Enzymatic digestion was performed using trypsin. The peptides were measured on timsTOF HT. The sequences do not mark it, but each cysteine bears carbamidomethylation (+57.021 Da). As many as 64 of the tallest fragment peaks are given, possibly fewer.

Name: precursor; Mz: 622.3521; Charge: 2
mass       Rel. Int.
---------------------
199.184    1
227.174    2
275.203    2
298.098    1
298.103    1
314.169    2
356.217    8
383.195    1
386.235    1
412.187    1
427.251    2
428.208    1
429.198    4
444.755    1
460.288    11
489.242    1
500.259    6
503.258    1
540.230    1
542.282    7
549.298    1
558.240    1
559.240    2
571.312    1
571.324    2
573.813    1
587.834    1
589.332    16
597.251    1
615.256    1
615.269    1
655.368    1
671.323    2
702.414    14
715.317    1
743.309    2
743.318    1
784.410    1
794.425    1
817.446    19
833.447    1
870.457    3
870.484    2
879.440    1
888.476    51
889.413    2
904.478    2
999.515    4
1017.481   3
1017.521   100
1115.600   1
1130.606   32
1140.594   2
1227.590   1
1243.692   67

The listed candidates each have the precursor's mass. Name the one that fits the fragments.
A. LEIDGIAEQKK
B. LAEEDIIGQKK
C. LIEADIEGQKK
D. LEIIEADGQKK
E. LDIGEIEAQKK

Answer: C
Counting the matched b and y ions gives 5 for A, 8 for B, 15 for C, 7 for D and 3 for E.

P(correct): 0.99
Peak identities:
a2: 199.184
b2: 227.174
y2: 275.203
int IEA: 314.169
b3: 356.217
y3-NH3: 386.235
b4: 427.251
int IEAD: 429.198
y4: 460.288
y9-H2O^2+: 500.259
b5: 542.282
b10^2+: 549.298
y5-H2O: 571.324
y5: 589.332
b6: 655.368
y6: 702.414
b7: 784.410
y7: 817.446
y8-H2O: 870.457
y8: 888.476
y9-H2O: 999.515
y9: 1017.521
y10: 1130.606
p: 1243.692